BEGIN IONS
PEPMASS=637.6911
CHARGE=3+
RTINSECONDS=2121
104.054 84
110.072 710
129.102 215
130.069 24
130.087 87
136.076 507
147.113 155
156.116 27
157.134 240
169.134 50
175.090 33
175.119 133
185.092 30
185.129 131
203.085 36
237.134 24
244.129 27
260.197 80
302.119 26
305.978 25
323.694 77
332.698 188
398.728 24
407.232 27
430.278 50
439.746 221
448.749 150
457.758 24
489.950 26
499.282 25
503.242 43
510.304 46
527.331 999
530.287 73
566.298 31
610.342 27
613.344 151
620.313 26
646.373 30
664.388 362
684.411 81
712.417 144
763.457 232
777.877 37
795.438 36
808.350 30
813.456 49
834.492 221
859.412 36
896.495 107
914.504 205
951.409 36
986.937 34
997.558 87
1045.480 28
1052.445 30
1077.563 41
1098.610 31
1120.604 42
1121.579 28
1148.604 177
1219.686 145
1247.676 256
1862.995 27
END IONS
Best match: RLQGTGVTTYAVHPGVVR (99%)
Chemical formula: C84H139N27O24
Theoretical neutral mass: 1910.0486 Da
Error: +1.5 ppm
Share of listed intensity explained: 72%
Bonds covered: 10 of 17
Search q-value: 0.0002
Peak labels: 110.072 [immonium H] | 136.076 [immonium Y] | 175.119 [y1] | 237.134 [VH internal] | 332.698 [y6++] | 407.232 [b8++] | 430.278 [y4] | 448.749 [b9-H2O++] | 457.758 [b9++] | 499.282 [y9++] | 510.304 [y5-NH3] | 527.331 [y5] | 530.287 [b10-H2O++] | 566.298 [b11-NH3++] | 613.344 [b6] | 664.388 [y6] | 684.411 [a7] | 712.417 [b7] | 763.457 [y7] | 813.456 [b8] | 834.492 [y8] | 896.495 [b9-H2O] | 914.504 [b9] | 997.558 [y9] | 1077.563 [b10] | 1098.610 [y10] | 1120.604 [a11] | 1148.604 [b11] | 1219.686 [a12] | 1247.676 [b12]

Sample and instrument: This one is from Homo sapiens. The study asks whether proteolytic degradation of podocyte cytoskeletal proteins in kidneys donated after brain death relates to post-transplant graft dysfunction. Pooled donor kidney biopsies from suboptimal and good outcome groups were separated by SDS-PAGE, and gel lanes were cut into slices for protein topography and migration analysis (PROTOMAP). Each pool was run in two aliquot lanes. Conditions of this sample: run type: fraction series; material: kidney cortex biopsy, pooled; fraction: gel slice 17. Peptides were produced with trypsin as the protease. For these measurements the instrument was Q Exactive HF.